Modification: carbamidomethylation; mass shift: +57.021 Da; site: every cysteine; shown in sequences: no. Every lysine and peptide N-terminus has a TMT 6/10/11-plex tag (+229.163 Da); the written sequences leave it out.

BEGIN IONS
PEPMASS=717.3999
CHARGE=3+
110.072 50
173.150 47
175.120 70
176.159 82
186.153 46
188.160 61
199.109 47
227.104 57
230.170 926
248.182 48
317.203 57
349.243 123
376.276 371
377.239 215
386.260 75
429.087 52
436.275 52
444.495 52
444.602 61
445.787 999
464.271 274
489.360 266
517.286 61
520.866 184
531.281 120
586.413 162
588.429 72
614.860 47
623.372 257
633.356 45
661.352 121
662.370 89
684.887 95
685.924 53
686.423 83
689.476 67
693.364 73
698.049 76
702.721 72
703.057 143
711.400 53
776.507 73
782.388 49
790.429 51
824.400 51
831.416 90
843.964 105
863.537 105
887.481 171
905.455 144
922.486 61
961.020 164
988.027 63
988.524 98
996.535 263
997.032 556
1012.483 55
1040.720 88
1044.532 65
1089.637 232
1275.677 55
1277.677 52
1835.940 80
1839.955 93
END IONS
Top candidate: FSPTQDRPESSTVLK
Match confidence: very high, 99%
Alternative assignments: n/a
Modified residues: only the fixed ones
Chemical formula: C89[13C]8H158N22[15N]2O30
Matched intensity: 46%
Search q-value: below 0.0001
Protein match: Serine/arginine repetitive matrix 2 (Srrm2, A0A8I6A2Y2)
Protein positions: 1152-1166
Precursor neutral mass: 2149.178 Da
Residues the ladder does not order: P3-T4, P8-E9
Fragment matches:
whole tag	230.170
y1	376.276
b2	464.271
y2	489.360
y9++	623.372
y8	1089.637
b1	377.239
y14++	887.481
b6	905.455
a1	349.243
b7++	531.281
y13++	843.964
y6	863.537
b13++	831.416
b4	662.370
y5	776.507
y3	588.429
y4	689.476
b7-NH3	1044.532
precursor-H2O+++	711.400
a2	436.275
b5	790.429
y9-NH3++	614.860

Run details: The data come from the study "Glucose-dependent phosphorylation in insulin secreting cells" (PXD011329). Biological source: Rattus norvegicus. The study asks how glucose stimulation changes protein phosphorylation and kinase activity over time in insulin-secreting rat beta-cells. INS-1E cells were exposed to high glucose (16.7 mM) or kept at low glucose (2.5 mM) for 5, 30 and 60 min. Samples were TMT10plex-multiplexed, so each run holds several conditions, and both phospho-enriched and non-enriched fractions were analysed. Sample conditions: strain: INS-1E; material: cell lysate; medium: Krebs-Ringer bicarbonate HEPES buffer; multiplexed conditions: high glucose 16.7 mM and low glucose 2.5 mM at 5, 30 and 60 min. The protease used was trypsin. Run on LTQ Orbitrap Elite.